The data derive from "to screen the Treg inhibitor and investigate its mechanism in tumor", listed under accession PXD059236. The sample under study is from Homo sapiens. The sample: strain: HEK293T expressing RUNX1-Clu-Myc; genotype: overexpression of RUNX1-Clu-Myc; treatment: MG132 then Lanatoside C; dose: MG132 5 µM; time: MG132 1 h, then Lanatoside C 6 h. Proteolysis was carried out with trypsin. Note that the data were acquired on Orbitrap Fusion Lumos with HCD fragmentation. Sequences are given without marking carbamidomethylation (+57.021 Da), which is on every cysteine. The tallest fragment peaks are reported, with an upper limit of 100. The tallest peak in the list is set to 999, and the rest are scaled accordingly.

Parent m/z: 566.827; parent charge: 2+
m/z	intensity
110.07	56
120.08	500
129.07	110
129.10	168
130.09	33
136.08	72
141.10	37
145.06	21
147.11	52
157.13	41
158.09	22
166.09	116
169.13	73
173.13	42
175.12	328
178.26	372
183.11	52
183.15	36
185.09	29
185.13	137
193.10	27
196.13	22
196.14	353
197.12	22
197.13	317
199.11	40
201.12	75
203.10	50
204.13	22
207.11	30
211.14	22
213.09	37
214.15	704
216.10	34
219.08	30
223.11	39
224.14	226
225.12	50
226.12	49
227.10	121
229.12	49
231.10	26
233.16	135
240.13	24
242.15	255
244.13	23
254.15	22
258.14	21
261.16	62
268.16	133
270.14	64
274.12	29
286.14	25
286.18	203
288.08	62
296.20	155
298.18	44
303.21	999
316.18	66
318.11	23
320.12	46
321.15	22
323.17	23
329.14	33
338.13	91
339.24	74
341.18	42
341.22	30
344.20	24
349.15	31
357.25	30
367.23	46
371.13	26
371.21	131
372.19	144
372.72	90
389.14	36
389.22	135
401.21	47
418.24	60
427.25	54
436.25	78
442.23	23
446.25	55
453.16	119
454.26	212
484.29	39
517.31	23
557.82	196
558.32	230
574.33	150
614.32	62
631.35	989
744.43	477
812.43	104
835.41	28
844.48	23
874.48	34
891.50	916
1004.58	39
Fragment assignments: imm. F = 120.08; y1-17 = 158.09; y1 = 175.12; a2 = 214.15; b2-18 = 224.14; b2-17 = 225.12; int. IF-28 = 233.16; b2 = 242.15; int. DK = 244.13; int. IF = 261.16; y2 = 303.21; y6^2 = 316.18; int. GGVD = 329.14; b3-18 = 371.21; b3-17 = 372.19; y7^2 = 372.72; b3 = 389.22; y3-17 = 401.21; y3 = 418.24; y8^2 = 446.25; b4-18 = 484.29; y4 = 517.31; parent-18^2 = 557.82; parent-18^2 isotope = 558.32; y5 = 574.33; y6-17 = 614.32; y6 = 631.35; y7 = 744.43; b8-18 = 812.43; y8-17 = 874.48; y8 = 891.50; y9 = 1004.58
ID: QIFLGGVDKR - very strong, 99%
Mods: none
Chemical formula: C51H85N15O14
Calculated monoisotopic mass: 1131.6400 Da
Order not fixed by the main ion series: none